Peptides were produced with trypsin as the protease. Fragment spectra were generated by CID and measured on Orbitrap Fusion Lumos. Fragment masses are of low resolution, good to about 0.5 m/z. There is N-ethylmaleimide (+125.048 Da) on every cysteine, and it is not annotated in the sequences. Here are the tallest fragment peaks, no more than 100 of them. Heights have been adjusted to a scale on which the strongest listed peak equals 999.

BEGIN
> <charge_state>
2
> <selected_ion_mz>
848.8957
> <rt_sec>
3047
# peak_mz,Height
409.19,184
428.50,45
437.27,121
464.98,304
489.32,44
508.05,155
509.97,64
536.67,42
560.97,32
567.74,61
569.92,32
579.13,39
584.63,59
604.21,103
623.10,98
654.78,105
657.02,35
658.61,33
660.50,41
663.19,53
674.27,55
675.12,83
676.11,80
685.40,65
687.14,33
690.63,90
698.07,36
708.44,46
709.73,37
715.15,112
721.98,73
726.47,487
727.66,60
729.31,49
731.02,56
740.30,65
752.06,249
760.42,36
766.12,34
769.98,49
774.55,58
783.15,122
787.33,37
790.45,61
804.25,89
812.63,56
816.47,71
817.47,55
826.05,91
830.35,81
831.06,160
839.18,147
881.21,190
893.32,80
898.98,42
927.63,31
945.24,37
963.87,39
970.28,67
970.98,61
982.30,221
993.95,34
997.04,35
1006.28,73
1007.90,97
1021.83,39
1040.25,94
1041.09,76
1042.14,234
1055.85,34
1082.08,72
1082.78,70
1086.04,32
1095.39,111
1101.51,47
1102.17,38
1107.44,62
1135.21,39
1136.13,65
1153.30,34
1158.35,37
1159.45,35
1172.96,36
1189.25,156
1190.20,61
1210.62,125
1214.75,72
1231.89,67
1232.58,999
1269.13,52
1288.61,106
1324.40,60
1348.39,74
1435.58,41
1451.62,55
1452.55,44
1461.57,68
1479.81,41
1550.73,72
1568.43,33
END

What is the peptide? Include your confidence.
  MIQNDLTEEDVYAR: very strong

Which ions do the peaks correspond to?
409.19 (y3), 508.05 (y4), 623.10 (y5), 687.14 (a6), 698.07 (b6-NH3), 715.15 (b6), 726.47 (y12^2), 752.06 (y6), 783.15 (y13^2), 881.21 (y7), 945.24 (b8), 982.30 (y8), 1095.39 (y9), 1189.25 (b10), 1190.20 (b10 iso1), 1210.62 (y10), 1288.61 (b11), 1324.40 (y11), 1451.62 (b12)

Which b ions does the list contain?
b6, b8, b10, b11 and b12.

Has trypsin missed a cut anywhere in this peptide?
The peptide contains none.

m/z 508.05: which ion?
It is y4 at m/z 508.05: the last 4 residues (VYAR), charge 1+.